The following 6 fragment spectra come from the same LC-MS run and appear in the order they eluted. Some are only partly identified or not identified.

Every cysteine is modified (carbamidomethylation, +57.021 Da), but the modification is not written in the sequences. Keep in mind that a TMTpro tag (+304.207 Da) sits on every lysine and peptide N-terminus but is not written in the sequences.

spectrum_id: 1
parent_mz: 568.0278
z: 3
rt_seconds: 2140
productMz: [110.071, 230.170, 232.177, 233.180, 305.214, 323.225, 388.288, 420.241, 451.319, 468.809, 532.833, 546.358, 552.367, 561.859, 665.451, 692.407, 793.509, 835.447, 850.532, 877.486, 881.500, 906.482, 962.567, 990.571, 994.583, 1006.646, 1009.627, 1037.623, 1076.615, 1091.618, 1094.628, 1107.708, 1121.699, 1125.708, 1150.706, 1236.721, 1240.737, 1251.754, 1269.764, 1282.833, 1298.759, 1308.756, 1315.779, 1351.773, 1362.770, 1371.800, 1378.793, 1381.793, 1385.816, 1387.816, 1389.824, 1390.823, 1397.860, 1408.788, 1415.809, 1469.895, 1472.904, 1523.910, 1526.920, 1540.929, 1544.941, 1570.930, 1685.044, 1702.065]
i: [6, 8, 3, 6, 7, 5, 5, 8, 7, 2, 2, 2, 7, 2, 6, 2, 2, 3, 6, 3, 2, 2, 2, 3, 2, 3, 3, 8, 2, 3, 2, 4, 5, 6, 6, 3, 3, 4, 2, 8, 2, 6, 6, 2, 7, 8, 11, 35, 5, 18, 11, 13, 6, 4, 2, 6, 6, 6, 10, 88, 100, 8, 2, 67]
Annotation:
y1	451.319
y2	552.367
y3	665.451
y4	793.509
y5	850.532
y6	1282.833
b1	420.241
b4	1037.623
b5	1150.706
b6	1251.754
a4	1009.627
precursor	1702.065
whole tag	305.214
Assignment: N(deam)KGQLTK - 90%
PTMs: deamidation on N1
Molecular formula: C57[13C]21H135N13[15N]6O21
Mass error: +0.5 ppm
Intensity explained: 23%
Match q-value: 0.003
Measured neutral mass: 1701.062 Da

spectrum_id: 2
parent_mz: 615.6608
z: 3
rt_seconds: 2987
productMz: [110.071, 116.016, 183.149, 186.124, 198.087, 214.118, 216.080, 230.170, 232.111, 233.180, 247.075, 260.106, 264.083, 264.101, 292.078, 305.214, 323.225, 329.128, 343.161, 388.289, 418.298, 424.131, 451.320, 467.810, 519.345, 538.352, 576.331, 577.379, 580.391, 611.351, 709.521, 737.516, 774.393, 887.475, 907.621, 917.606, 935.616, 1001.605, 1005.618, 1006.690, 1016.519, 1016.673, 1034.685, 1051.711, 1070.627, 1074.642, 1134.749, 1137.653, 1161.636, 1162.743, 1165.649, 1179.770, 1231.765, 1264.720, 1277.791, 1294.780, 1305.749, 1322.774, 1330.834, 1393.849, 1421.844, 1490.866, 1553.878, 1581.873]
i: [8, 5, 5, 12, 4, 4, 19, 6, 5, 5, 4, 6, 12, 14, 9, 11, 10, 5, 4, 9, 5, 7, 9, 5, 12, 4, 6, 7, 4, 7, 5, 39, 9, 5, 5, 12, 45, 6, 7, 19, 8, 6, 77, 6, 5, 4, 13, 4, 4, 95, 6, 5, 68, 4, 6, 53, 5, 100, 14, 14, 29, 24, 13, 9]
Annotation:
y2	264.101
y3	424.131
b1	737.516
b3	935.616
b4	1034.685
b5	1162.743
b6	1322.774
b7	1421.844
b8	1581.873
y2-17	247.075
b3-18	917.606
b4-18	1016.673
b6-17	1305.749
a1	709.521
a3	907.621
a4	1006.690
a5	1134.749
a6	1294.780
a7	1393.849
a8	1553.878
int. CV-28	232.111
int. CV	260.106
int. CM-28	264.083
int. CM	292.078
whole tag	305.214
Assignment: KPTVQCVCMN - 99%
PTMs: only the fixed ones
Molecular formula: C65[13C]14H135N17[15N]4O22S3
Mass error: +0.1 ppm
Intensity explained: 64%
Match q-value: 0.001
Measured neutral mass: 1843.961 Da

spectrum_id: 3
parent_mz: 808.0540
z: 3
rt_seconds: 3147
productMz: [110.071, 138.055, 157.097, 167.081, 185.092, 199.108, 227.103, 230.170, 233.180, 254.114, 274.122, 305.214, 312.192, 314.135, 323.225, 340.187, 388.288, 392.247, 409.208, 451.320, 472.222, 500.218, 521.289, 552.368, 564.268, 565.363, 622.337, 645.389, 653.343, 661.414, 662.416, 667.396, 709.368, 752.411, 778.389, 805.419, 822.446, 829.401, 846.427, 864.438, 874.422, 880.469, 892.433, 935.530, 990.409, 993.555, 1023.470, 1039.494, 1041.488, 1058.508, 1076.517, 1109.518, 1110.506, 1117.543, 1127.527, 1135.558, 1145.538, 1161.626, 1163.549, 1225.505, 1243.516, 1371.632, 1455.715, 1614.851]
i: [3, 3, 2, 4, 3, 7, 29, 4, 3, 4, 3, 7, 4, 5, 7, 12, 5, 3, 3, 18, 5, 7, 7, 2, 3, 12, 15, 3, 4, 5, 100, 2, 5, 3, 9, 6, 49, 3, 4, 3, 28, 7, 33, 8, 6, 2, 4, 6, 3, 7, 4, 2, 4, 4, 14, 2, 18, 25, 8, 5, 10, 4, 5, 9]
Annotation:
y1	451.320
y2	565.363
y3	662.416
y4	822.446
y5	935.530
y7	1161.626
b1	392.247
b2	521.289
b3	622.337
b4	709.368
b6	990.409
y3-17	645.389
y4-17	805.419
b5-98	778.389
b6-98	892.433
b8-98	1076.517
b9-98	1163.549
b9-18	1243.516
int. PS-28	157.097
int. PS-18	167.081
int. PS	185.092
int. PE-28	199.108
int. PE	227.103
int. IC	274.122
int. SPE	314.135
int. PEI	340.187
int. PEIC	500.218
whole tag	305.214
Assignment: SETSS(ph)NPSSPEICPNK - 95%
PTMs: phosphorylation on S5
Molecular formula: C85[13C]14H163N22[15N]4O39PS
Mass error: +0.9 ppm
Intensity explained: 67%
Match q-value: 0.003
Measured neutral mass: 2421.140 Da

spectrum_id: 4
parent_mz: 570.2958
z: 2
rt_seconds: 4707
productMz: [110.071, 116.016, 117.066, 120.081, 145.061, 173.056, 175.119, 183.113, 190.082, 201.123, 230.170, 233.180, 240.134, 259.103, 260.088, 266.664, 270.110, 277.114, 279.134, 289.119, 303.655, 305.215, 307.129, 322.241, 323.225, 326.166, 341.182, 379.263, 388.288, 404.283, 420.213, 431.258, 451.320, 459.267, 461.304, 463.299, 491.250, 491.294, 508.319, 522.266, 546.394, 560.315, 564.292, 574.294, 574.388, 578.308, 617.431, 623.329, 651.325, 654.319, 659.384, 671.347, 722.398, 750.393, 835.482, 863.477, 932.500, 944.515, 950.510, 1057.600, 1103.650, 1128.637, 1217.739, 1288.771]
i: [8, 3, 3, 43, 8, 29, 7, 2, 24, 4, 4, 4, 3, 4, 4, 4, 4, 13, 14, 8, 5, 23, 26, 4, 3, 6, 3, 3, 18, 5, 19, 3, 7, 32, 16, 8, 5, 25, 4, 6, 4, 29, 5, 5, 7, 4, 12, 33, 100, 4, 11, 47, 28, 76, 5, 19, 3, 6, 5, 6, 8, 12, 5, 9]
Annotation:
y2	190.082
y3	277.114
b1	491.294
b2	651.325
b3	750.393
b4	863.477
b5	950.510
y2-17	173.056
y3-18	259.103
y3-17	260.088
b5-18	932.500
a1	463.299
a2	623.329
a3	722.398
a4	835.482
int. SG-28	117.066
int. SG	145.061
int. LS-18	183.113
int. LS	201.123
whole tag	305.215
Assignment: WCVLSGN - 95%
PTMs: only the fixed ones
Molecular formula: C44[13C]7H79N11[15N]2O14S
Mass error: +0.4 ppm
Intensity explained: 49%
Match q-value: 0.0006
Measured neutral mass: 1138.577 Da

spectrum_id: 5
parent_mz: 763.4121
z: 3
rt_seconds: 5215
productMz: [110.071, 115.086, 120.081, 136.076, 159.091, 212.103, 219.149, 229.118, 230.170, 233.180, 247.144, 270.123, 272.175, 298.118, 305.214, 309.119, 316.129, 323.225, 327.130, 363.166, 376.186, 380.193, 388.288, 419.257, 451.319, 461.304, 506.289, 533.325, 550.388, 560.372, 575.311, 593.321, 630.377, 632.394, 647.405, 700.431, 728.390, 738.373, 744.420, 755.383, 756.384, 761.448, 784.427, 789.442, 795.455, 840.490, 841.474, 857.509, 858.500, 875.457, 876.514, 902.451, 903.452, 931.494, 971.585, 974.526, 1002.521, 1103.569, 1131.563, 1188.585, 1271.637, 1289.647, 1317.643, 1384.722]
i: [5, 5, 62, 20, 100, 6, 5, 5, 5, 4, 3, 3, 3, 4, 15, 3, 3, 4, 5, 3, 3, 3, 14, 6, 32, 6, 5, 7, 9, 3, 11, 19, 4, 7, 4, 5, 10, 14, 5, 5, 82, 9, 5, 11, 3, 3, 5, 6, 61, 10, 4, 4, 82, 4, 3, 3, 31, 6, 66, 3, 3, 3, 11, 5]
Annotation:
y1	451.319
y2	550.388
y3	647.405
y4	761.448
y5	858.500
y6	971.585
b1	419.257
b2	506.289
b3	593.321
b4	756.384
b5	903.452
b6	1002.521
b7	1131.563
b8	1317.643
y3-17	630.377
y4-17	744.420
y5-17	841.474
b3-18	575.311
b4-18	738.373
a4	728.390
a5	875.457
a6	974.526
a7	1103.569
a8	1289.647
int. PN	212.103
int. FV-28	219.149
int. VE	229.118
int. FV	247.144
int. EW-18	298.118
int. PNN(-nh3)	309.119
int. EW	316.129
int. FVE	376.186
Imm-F	120.081
Imm-Y	136.076
Imm-W	159.091
whole tag	305.214
Assignment: NSSYFVEWIPNN(-nh3)VK - 70%; else another sequence or form - 30%
Measured neutral mass: 2287.214 Da

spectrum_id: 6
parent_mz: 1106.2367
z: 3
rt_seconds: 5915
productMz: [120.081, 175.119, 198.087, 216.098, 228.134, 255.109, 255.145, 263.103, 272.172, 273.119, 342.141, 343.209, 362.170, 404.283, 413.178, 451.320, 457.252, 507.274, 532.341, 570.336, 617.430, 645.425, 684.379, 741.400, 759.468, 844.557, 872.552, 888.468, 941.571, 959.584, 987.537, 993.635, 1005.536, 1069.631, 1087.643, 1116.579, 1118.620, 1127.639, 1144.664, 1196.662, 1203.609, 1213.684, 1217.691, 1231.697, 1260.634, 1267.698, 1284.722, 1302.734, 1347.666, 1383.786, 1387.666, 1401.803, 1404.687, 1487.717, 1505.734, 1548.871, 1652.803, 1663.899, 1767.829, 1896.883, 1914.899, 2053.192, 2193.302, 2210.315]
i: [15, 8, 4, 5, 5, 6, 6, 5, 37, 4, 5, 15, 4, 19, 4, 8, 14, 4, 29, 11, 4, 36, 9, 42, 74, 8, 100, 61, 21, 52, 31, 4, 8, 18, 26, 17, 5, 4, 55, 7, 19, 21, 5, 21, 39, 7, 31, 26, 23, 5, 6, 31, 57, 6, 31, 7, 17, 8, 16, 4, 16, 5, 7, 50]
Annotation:
y1	175.119
y2	272.172
y3	343.209
y4	457.252
y5	570.336
y6	684.379
y7	741.400
y8	888.468
y9	987.537
y10	1116.579
y11	1203.609
y12	1260.634
y13	1347.666
y14	1404.687
y15	1505.734
y16	1652.803
y17	1767.829
y18	1914.899
b1	404.283
b2	532.341
b3	645.425
b4	759.468
b5	872.552
b6	959.584
b7	1087.643
b8	1144.664
b9	1231.697
b10	1302.734
b11	1401.803
b12	1548.871
b13	1663.899
y2-17	255.145
y14-17	1387.666
y15-18	1487.717
y18-18	1896.883
b6-18	941.571
b7-18	1069.631
b8-17	1127.639
b9-18	1213.684
b10-18	1284.722
b11-18	1383.786
a3	617.430
a5	844.557
int. SQ-18	198.087
int. SQ	216.098
int. IN	228.134
int. SQG-18	255.109
int. FD	263.103
int. SQG	273.119
int. VFD	362.170
Imm-F	120.081
Assignment: VQINLSQGSAVFDFTGSGSEVFGNLNAPR as its M+1 isotope - 99%
PTMs: only the fixed ones
Molecular formula: C140[13C]7H228N38[15N]2O47
Intensity explained: 90%
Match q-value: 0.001
Measured neutral mass: 3315.688 Da (M+1 peak)

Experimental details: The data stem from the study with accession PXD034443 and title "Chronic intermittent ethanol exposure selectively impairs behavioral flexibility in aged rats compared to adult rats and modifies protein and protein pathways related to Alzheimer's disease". Sampled organism(s): Rattus norvegicus. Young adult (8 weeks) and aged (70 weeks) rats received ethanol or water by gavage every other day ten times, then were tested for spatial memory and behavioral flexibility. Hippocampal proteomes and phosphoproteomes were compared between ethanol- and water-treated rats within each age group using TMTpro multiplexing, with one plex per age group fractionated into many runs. Sample details: material: hippocampus; time: aged (70 weeks old at start); tmt mix: ethanol gavage and water gavage rats; fraction: 11. Protein cleavage by trypsin. Mass spectrometer: Q Exactive HF.